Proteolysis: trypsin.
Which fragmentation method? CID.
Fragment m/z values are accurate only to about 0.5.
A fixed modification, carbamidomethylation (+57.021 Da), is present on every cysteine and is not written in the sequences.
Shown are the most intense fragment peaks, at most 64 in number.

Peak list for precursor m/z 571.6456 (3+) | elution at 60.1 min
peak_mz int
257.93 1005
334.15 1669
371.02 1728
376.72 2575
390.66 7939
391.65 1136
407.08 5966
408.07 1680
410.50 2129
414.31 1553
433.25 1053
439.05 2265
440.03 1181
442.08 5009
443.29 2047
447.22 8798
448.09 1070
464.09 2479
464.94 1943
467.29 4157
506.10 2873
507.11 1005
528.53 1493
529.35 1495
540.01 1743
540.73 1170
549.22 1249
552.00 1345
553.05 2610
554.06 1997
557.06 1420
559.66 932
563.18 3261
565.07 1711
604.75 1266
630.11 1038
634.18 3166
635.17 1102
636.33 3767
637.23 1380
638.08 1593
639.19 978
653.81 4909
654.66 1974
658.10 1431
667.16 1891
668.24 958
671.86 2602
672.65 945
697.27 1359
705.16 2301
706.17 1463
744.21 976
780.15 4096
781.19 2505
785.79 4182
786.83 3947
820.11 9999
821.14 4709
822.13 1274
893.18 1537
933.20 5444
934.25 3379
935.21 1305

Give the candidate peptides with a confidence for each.
AADLAQPLIDAQVPYK, 99%

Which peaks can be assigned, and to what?
257.93 b3 | 371.02 b4 | 390.66 b8(2+) | 407.08 y3 | 408.07 y3+i | 442.08 b5 | 447.22 b9(2+) | 467.29 y8(2+) | 506.10 y4 | 507.11 y4+i | 540.01 b11(2+) | 553.05 b6-NH3 | 634.18 y5 | 635.17 y5+i | 636.33 y11(2+) | 653.81 b13(2+) | 667.16 b7 | 668.24 b7+i | 671.86 y12(2+) | 705.16 y6 | 780.15 b8 | 781.19 b8+i | 785.79 y14(2+) | 820.11 y7 | 821.14 y7+i | 933.20 y8 | 934.25 y8+i

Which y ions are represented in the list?
y3, y4, y5, y6, y7, y8, y11, y12 and y14.

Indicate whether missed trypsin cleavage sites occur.
Missed sites: 0.

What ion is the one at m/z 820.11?
mz=820.11; ion=y7; description=the last 7 residues (DAQVPYK), charge 1+

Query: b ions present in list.
b3, b4, b5, b7, b8, b9, b11 and b13.